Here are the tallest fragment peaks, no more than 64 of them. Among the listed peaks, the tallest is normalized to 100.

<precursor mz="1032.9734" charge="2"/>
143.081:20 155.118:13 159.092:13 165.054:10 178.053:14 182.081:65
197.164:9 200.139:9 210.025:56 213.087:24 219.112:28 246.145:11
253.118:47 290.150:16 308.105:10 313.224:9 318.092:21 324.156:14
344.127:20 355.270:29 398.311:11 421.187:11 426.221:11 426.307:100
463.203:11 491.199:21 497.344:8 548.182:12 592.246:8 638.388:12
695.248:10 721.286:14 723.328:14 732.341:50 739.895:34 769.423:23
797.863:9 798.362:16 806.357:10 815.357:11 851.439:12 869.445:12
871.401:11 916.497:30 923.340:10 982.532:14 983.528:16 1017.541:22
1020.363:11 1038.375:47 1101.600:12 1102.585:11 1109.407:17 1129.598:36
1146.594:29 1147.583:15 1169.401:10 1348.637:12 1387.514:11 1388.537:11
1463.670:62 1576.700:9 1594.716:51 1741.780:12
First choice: KLLAPDMFTESDDMFAAY (50%) / KILAPDMFTESDDMFAAY (50%)
Mass alone cannot separate the I and L versions.
Precursor neutral mass: 2063.932 Da
Peaks accounted for (first sequence):
int AA 143.081
y1 182.081
int PD 213.087
int FA 219.112
y2 253.118
int FAA 290.150
int SDD 318.092
y3 324.156
int PDM 344.127
b3 355.270
a4 398.311
int MFAA 421.187
b4 426.307
int PDMF 491.199
int PDMFT 592.246
b6 638.388
int PDMFTE 721.286
b13-H2O++ 723.328
b13++ 732.341
b7 769.423
b14++ 797.863
b14++ M+1 798.362
b15++ 871.401
b8 916.497
b9 1017.541
b10 1146.594
b12 1348.637
b13 1463.670
b14-H2O 1576.700
b14 1594.716
b15 1741.780

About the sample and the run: Species listed for the study: Homo sapiens and Mus musculus. Proteolysis: trypsin. Acquisition instrument: Q Exactive.